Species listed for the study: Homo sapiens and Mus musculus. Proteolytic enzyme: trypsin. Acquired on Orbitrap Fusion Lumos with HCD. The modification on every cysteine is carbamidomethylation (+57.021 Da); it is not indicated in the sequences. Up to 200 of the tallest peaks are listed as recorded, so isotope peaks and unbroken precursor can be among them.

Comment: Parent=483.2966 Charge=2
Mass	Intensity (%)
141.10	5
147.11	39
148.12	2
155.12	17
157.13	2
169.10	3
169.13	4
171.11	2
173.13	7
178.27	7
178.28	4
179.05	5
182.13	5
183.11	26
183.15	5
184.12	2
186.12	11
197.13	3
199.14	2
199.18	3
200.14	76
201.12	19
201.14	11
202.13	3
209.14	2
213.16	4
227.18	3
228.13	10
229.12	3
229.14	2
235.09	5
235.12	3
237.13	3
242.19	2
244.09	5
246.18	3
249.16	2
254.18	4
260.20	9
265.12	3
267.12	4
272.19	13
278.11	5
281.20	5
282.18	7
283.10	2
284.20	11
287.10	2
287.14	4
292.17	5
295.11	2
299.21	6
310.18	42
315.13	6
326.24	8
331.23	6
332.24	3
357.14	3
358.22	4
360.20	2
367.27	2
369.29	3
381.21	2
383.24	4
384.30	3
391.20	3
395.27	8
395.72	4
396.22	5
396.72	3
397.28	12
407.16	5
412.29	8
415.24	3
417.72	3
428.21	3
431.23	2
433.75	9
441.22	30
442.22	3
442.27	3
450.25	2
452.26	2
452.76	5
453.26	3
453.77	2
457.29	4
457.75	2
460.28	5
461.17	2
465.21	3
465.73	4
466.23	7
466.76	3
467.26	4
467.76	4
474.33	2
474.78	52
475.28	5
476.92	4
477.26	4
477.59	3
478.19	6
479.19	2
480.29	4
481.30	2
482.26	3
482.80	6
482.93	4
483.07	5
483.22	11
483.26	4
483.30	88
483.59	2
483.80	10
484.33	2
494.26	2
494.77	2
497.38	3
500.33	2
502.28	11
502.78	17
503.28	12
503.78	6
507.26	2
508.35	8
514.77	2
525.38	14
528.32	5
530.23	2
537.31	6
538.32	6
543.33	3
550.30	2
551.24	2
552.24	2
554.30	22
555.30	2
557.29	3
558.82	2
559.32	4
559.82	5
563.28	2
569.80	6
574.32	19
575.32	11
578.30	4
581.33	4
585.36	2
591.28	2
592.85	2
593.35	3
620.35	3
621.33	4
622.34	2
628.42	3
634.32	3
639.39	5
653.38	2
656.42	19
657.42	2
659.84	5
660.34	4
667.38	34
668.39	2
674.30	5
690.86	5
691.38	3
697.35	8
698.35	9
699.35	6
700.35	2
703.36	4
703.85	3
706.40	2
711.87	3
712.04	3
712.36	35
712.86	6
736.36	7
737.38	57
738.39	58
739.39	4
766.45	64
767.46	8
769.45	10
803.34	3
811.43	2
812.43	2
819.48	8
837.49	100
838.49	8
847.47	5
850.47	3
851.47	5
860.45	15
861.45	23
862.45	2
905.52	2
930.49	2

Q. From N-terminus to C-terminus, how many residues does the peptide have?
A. Length: 8 residues.

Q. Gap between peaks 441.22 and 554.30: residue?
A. The residue mass of leucine or isoleucine (L/I) is 113.08, which matches the gap of 113.08.

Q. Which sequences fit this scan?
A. KAVLIMYK (prob. 0.99)

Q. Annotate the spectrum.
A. 147.11 [y1], 148.12 [y1 isotope], 171.11 [int(AV)], 182.13 [b2-18], 183.11 [b2-17], 184.12 [b2-17 isotope], 199.18 [int(LI-28)], 200.14 [b2], 201.14 [b2 isotope], 213.16 [int(VL)], 227.18 [int(LI)], 267.12 [int(MY-28)], 281.20 [b3-18], 282.18 [b3-17], 284.20 [int(AVL)], 292.17 [y2-18], 295.11 [int(MY)], 299.21 [b3], 310.18 [y2], 326.24 [int(VLI)], 358.22 [int(LIM)], 384.30 [a4], 395.27 [b4-17], 397.28 [int(AVLI)], 412.29 [b4], 441.22 [y3], 442.22 [y3 isotope], 457.29 [int(VLIM)], 474.78 [p-17^2+], 475.28 [p-17^2+ isotope], 483.30 [p^2+], 483.80 [p^2+ isotope], 497.38 [a5], 508.35 [b5-17], 525.38 [b5], 554.30 [y4], 555.30 [y4 isotope], 628.42 [a6], 639.39 [b6-17], 656.42 [b6], 657.42 [b6 isotope], 667.38 [y5], 668.39 [y5 isotope], 766.45 [y6], 767.46 [y6 isotope], 819.48 [b7], 837.49 [y7], 838.49 [y7 isotope]
Another precursor seems to contribute: NVHQRPTVALLCGPHVK (4+), giving 246.18 [y2], 383.24 [y3], 480.29 [y4], 537.31 [y5], 697.35 [y6]